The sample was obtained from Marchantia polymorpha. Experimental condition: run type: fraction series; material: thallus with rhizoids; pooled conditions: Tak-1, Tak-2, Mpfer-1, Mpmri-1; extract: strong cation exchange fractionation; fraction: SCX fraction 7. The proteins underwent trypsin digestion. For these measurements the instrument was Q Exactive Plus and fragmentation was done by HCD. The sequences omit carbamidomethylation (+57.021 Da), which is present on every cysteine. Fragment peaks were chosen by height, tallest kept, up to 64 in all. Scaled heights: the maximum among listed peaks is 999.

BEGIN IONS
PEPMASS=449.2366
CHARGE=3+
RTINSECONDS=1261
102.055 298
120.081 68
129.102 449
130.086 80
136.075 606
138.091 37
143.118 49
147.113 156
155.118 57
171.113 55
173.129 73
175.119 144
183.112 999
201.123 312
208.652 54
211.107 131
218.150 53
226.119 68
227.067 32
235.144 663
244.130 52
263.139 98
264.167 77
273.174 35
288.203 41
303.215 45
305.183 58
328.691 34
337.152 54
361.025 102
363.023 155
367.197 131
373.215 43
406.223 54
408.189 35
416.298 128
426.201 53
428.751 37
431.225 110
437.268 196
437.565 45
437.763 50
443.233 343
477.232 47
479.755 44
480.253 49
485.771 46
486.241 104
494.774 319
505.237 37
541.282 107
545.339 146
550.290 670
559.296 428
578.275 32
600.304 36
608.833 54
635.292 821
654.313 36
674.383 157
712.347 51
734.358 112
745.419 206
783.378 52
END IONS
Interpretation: EVEDKAEELRK
Confidence: firm, 99%
Modifications: none
Monoisotopic mass: 1344.6885 Da
Precursor mass error: -0.4 ppm
Backbone bonds with an ion: 9 of 10
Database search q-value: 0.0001
Observed mass: 1344.688 Da
Matched peaks:
147.113  y1
303.215  y2
416.298  y3
208.652  y3^2
545.339  y4
273.174  y4^2
674.383  y5
745.419  y6
373.215  y6^2
494.774  y8^2
559.296  y9^2
608.833  y10^2
406.223  y10^3
600.304  b10^2
129.102  y1-H2O
130.086  y1-NH3
264.167  y4-H2O^2
328.691  y5-H2O^2
428.751  y7-NH3^2
485.771  y8-H2O^2
550.290  y9-H2O^2
211.107  b2-H2O
654.313  b6-H2O
102.055  a1
201.123  a2
443.233  p-H2O^3
244.130  int. DK